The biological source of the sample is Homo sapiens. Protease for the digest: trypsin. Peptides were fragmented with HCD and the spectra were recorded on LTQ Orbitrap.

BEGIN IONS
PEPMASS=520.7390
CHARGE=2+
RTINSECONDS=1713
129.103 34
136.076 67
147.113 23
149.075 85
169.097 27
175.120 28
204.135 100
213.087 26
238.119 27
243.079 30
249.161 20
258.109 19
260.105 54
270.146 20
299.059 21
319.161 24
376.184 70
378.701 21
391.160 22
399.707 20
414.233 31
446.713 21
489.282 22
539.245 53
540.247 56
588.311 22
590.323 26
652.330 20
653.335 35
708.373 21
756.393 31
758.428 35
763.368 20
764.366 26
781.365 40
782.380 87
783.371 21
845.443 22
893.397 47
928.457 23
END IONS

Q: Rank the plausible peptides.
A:
#1 MQELYGDGK	confident, 99%

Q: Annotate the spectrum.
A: y1 +K (147.113) | y2 +G (204.135) | y3 +D (319.161) | y4 +G (376.184) | y5 +Y (539.245) | y6 +L (652.330) | y7 +E (781.365) | b2 +MQ (260.105) | y1-H2O (129.103) | y7-H2O (763.368) | y8-NH3^2 (446.713) | b2-NH3 (243.079) | immonium Y (136.076)